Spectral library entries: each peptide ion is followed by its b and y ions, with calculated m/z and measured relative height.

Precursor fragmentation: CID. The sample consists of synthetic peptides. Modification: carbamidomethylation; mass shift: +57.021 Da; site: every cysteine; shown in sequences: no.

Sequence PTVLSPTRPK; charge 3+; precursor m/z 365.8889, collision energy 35
147.113 2 y1
199.108 21 b2
200.637 2 y3++
244.166 8 y2
298.176 10 b3
299.687 100 y5++
343.203 30 y6++
400.267 34 y3
411.260 29 b4
426.751 14 b8++
449.279 61 y8++
475.277 7 b9++
498.292 14 b5
499.803 63 y9++
501.314 21 y4
598.367 47 y5
685.399 20 y6
798.483 7 y7

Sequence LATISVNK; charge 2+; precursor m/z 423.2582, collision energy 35
185.128 30 b2
286.176 5 b3
331.198 10 y6++
447.256 20 y4
560.340 15 y5
661.388 100 y6
732.425 5 y7

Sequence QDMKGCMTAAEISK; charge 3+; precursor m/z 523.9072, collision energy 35
234.145 2 y2
347.229 4 y3
360.644 4 b6++
425.721 4 y8++
476.271 8 y4
503.228 4 b4
505.736 4 y9++
512.206 100 b9++
547.309 19 y5
598.294 2 y11++
618.346 23 y6
663.814 11 y12++
719.393 17 y7
720.280 8 b6
721.328 6 y13++
850.434 2 y8

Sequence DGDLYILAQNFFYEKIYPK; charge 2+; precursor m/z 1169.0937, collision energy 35
401.167 10 b4
407.229 24 y3
520.313 11 y4
564.230 27 b5
617.829 1 y9++
648.408 20 y5
674.850 6 y10++
677.314 27 b6
738.880 3 y11++
774.398 7 y12++
777.451 42 y6
790.398 22 b7
830.940 8 y13++
861.435 20 b8
887.482 28 y14++
909.441 7 b15++
940.514 29 y7
965.983 8 b16++
969.014 27 y15++
989.494 11 b9
1025.556 46 y16++
1047.515 7 b17++
1083.069 12 y17++
1087.582 41 y8
1096.041 8 b18++
1103.537 13 b10
1111.580 31 y18++
1234.651 27 y9
1250.605 20 b11
1348.694 56 y10
1397.674 12 b12
1476.752 65 y11
1547.789 100 y12
1560.737 11 b13
1660.873 80 y13
1689.780 18 b14
1773.957 22 y14
1817.875 5 b15
1930.958 32 b16
1937.021 4 y15

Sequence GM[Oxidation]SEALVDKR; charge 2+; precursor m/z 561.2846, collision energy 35
175.119 10 y1
205.064 3 b2
303.214 100 y2
418.241 17 y3
459.256 17 y8++
517.309 17 y4
532.774 3 y9++
605.260 7 b6
630.393 20 y5
701.430 30 y6
704.328 10 b7
819.355 33 b8
830.473 10 y7
917.505 23 y8

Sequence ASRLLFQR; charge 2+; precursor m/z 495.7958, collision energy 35
159.076 5 b2
175.119 54 y1
303.178 16 y2
315.178 30 b3
344.711 8 b6++
408.740 19 b7++
416.761 32 y6++
428.262 11 b4
450.246 57 y3
460.277 8 y7++
541.346 59 b5
563.330 57 y4
676.414 100 y5
688.414 59 b6
816.473 97 b7

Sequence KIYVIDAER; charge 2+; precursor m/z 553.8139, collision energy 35
175.119 3 y1
242.186 6 b2
375.199 20 y3
405.250 4 b3
490.226 15 y4
504.318 8 b4
603.310 28 y5
617.402 6 b5
702.378 26 y6
732.429 14 b6
865.441 100 y7
932.509 3 b8
978.525 48 y8

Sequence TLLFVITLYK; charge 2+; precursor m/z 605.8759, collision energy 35
215.139 30 b2
310.176 8 y2
328.223 30 b3
423.260 10 y3
475.292 23 b4
498.810 20 y8++
524.308 31 y4
555.352 1 y9++
574.360 18 b5
637.392 29 y5
687.444 16 b6
736.460 36 y6
788.492 6 b7
883.529 73 y7
901.576 4 b8
996.613 100 y8
1064.639 8 b9

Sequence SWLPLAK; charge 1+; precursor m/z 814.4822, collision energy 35
274.119 4 b2
331.234 2 y3
387.203 3 b3
428.287 100 y4
484.255 4 b4
541.371 15 y5
597.340 5 b5
668.377 15 b6

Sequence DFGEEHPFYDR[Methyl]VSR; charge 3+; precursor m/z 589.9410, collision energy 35
175.119 1 y1
263.103 6 b2
266.172 4 y4++
320.124 3 b3
361.219 1 y3
405.217 1 y6++
449.167 3 b4
478.751 2 y7++
527.277 37 y8++
531.336 4 y4
561.730 3 b9++
578.209 14 b5
595.807 7 y9++
660.328 30 y10++
715.268 6 b6
724.849 12 y11++
753.836 100 b12++

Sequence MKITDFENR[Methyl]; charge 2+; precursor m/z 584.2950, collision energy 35
189.135 1 y1
260.143 25 b2
303.178 15 y2
373.227 32 b3
432.220 5 y3
474.274 8 b4
518.775 19 y8++
579.289 22 y4
589.301 2 b5
694.315 20 y5
736.370 3 b6
795.363 77 y6
865.412 8 b7
908.447 100 y7
979.455 1 b8
1036.542 3 y8

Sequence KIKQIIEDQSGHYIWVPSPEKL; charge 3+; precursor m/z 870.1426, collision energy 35
260.197 2 y2
370.281 3 b3
427.279 1 b7++
486.292 14 y4
498.340 1 b4
573.324 5 y5
592.338 1 b10++
611.424 4 b5
616.340 2 y10++
620.848 1 b11++
670.377 43 y6
684.869 3 y11++
689.378 10 b12++
713.380 5 y12++
724.508 6 b6
756.896 9 y13++
769.445 14 y7
770.910 20 b13++
820.925 16 y14++
827.452 39 b14++
853.551 13 b7
878.439 1 y15++
920.491 25 b15++
942.960 4 y16++
955.525 20 y8
968.578 10 b8
970.025 100 b16++
999.502 11 y17++
1018.552 4 b17++
1056.044 11 y18++
1062.068 18 b18++
1068.609 13 y9
1096.636 3 b9
1110.594 4 b19++
1120.073 14 y19++
1175.115 26 b20++
1183.668 9 b10
1231.672 12 y10
1239.163 1 b21++
1240.690 13 b11
1368.731 2 y11

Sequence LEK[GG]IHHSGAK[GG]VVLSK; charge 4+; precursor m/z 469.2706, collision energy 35
147.113 2 y1
223.652 1 y4++
234.145 15 y2
243.134 7 b2
273.186 2 y5++
347.229 39 y3
368.211 2 b5++
380.556 4 y10+++
394.255 7 y6++
426.242 9 y11+++
429.774 7 y7++
436.741 12 b6++
443.906 50 b10+++
446.297 58 y4
458.285 15 y8++
463.937 1 y12+++
476.928 11 b11+++
480.257 2 b7++
485.272 5 b3
501.801 3 y9++
508.767 2 b8++
509.951 48 b12+++
544.286 49 b9++
545.366 41 y5
547.646 21 b13+++
570.330 8 y10++
576.657 5 b14+++
587.664 100 y14+++
598.356 5 b4
638.860 3 y11++
665.355 26 b10++
714.889 19 b11++
735.415 4 b5
764.423 3 b12++